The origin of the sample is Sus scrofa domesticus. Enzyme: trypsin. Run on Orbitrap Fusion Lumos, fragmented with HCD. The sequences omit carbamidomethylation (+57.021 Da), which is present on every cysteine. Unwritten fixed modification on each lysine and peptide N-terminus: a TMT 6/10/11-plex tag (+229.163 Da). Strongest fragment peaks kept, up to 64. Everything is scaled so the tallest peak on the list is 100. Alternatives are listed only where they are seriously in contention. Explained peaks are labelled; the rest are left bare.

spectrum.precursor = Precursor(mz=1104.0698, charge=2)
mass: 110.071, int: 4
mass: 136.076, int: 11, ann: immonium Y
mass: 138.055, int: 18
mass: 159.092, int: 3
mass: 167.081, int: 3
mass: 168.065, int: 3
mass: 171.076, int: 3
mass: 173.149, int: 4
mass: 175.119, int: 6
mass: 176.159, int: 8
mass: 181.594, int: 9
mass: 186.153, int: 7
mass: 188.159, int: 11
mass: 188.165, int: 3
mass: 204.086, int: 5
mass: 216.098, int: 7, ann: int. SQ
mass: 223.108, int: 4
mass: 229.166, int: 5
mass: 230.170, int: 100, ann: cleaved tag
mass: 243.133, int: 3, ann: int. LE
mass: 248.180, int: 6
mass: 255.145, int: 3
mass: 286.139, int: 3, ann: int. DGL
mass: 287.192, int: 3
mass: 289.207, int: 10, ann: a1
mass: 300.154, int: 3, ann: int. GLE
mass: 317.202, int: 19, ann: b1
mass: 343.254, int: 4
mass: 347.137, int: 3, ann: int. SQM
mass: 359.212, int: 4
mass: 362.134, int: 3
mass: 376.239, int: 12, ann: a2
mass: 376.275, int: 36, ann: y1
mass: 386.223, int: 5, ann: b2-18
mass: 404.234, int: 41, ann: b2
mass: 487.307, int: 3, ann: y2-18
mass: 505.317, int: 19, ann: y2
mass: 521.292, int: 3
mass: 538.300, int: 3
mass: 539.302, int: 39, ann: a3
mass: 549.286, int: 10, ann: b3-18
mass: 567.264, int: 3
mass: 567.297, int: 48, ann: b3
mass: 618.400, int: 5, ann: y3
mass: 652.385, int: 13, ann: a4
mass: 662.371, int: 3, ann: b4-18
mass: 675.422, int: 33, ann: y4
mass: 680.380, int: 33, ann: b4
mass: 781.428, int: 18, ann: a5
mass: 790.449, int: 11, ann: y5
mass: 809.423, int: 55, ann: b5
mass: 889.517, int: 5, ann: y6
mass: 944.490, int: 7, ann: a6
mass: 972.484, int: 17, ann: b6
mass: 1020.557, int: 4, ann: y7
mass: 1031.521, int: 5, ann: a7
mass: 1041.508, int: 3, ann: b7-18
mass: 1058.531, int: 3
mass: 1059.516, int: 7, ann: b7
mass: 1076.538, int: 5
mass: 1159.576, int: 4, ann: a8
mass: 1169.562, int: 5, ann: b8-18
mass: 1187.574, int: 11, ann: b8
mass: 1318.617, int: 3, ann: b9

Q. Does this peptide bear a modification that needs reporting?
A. No reportable modification.

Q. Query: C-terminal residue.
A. Lysine, written K.

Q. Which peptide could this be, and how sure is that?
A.
1. SSYLEYSQMVDGLEK 0.99

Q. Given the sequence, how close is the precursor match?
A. Computed m/z 1104.0689, giving +0.8 ppm error.

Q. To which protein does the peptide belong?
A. Catechol O-methyltransferase (COMT, Q99028), residues 160 to 174 (shared; other genes: 3).

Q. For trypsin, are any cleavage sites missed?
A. No missed cleavages.

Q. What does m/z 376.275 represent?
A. The peak at m/z 376.275 is y1: the last residue (K), charge 1+.